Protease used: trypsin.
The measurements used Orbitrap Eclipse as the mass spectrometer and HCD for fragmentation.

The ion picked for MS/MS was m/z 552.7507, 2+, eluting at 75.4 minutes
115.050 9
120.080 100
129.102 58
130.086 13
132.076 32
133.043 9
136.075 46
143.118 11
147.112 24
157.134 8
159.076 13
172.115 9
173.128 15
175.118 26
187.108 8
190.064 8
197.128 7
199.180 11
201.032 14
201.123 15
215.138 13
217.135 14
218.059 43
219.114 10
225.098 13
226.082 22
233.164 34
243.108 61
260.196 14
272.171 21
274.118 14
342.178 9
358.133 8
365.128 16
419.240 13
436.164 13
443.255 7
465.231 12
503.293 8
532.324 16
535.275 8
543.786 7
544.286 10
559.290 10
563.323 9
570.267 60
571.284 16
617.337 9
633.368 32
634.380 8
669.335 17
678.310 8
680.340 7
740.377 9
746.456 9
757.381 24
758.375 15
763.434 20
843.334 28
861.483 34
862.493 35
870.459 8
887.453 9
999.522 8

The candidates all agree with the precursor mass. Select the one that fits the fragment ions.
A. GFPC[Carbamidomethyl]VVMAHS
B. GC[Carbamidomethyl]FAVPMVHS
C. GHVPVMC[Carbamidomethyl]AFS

Option B.

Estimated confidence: high
Fragment ions:
| m/z | ion |
|---|---|
| 120.08 | Imm-F |
| 243.11 | y2 |
| 570.27 | y5 |
| 218.06 | b2 |
| 669.34 | y6 |
| 365.13 | b3 |
| 436.16 | b4 |
| 225.10 | y2-18 |
| 465.23 | internal PMVH |
| 342.18 | y3 |
| 887.45 | y8 |
| 740.38 | y7 |
| 133.04 | Imm-C(cam) |
| 190.06 | a2 |